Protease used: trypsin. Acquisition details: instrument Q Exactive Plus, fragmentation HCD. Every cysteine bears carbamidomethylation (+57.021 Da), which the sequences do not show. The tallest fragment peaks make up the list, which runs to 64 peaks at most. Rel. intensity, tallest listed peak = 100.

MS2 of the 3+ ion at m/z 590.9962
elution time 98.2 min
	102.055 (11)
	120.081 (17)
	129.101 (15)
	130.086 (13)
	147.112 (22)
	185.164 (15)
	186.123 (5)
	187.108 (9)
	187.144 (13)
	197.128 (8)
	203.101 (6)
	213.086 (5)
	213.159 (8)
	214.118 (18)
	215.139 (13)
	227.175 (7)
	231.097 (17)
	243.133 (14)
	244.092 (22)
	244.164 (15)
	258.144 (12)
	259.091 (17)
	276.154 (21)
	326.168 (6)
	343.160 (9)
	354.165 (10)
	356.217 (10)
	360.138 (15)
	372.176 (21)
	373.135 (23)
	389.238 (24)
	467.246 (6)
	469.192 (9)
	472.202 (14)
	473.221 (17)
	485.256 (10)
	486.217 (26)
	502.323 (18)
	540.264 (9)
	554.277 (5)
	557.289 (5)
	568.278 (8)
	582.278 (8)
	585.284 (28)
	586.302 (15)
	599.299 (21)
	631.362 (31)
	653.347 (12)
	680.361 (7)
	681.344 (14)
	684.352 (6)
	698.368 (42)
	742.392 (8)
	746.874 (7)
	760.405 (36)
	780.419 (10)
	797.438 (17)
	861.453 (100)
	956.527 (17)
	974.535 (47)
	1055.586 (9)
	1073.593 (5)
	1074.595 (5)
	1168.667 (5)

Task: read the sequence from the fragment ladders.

The neutral mass calculated from the precursor m/z 590.9962 and charge 3+ is 1769.967 Da.

Starting from water plus a proton (19.018), the y series reads from the C-terminus:
y1 147.112: +128.094 = K
y2 276.154: +129.042 = E
y3 389.238: +113.084 = L/I
y4 502.323: +113.085 = L/I
y5 631.362: +129.039 = E
y6 760.405: +129.043 = E
y7 861.453: +101.048 = T
y8 974.535: +113.082 = L/I
MH+ minus the last y ion: 796.44 = a gap (residues unknown)

Beginning at a proton (1.007), read the b ions from the N-terminus:
b2 214.118: +213.111 = a gap, perhaps G + R, or N + V
b3 343.160: +129.042 = E
b4 472.202: +129.042 = E
b5 585.284: +113.082 = L/I
b6 698.368: +113.084 = L/I
b7 797.438: +99.070 = V

The steps fix [213.111]EELLVLTEELLEK, where a mass stands for residues that they leave open. Read L as L or I.

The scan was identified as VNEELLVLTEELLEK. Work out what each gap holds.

213.111 = VN (calculated 213.111)
Its calculated mass is 1769.966 Da, and the precursor gives 1769.967.

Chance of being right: 0.99
Marked peaks:
147.112 y1
276.154 y2
389.238 y3
502.323 y4
631.362 y5
760.405 y6
861.453 y7
974.535 y8
214.118 b2
343.160 b3
472.202 b4
585.284 b5
698.368 b6
797.438 b7
129.101 y1-H2O
130.086 y1-NH3
258.144 y2-H2O
742.392 y6-H2O
956.527 y8-H2O
1055.586 y9-H2O
680.361 b6-H2O
681.344 b6-NH3
186.123 a2
557.289 a5
185.164 int(LV-CO)
187.144 int(LT-CO)
197.128 int(LT-H2O)
203.101 int(TE-CO)
213.086 int(TE-H2O)
213.159 int(LV)
215.139 int(LT)
227.175 int(LL)
231.097 int(TE)
243.133 int(EL)
244.092 int(NE)
259.091 int(EE)
354.165 int(EEL-H2O)
356.217 int(ELL)
360.138 int(TEE)
372.176 int(EEL)
373.135 int(NEE)
473.221 int(LTEE)
485.256 int(EELL)
486.217 int(NEEL)
102.055 imm(E)